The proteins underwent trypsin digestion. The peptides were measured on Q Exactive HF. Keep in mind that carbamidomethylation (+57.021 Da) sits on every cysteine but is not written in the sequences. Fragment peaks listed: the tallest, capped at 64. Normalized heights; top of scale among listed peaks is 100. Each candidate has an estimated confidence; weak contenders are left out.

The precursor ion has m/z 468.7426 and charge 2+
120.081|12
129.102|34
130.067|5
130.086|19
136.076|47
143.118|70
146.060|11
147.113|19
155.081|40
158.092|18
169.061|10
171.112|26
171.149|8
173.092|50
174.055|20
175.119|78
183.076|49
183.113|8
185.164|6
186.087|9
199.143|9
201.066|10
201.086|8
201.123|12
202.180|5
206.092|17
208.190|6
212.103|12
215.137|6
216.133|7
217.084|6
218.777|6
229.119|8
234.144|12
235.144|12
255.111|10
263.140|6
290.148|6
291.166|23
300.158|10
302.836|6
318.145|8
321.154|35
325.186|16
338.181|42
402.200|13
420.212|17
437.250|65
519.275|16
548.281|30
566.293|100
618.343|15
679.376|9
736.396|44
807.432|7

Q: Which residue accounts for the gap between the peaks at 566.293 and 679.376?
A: The interval measures 113.083 and matches leucine or isoleucine (L/I), residue mass 113.084.

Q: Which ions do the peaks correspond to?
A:
136.08	immonium Y
143.12	int. GL-CO
158.09	y1-NH3
171.11	int. GL
173.09	a2
175.12	y1
183.08	b2-H2O
201.09	b2
201.12	int. EV-CO
229.12	int. EV
235.14	int. VY-CO
263.14	int. VY
321.15	y2-NH3
338.18	y2
437.25	y3
548.28	y4-H2O
566.29	y4
679.38	y5
736.40	y6
807.43	y7

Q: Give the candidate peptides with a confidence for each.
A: EAGLEVYR
Match probability: 0.99
Runners-up: none

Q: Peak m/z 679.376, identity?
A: What appears at m/z 679.376 is y5, namely the last 5 residues (LEVYR), charge 1+.

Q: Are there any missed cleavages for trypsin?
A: No site was missed.

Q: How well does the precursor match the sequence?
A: Against the calculated m/z of 468.7429, the error is -0.6 ppm.

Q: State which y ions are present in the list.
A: y1, y2, y3, y4, y5, y6 and y7.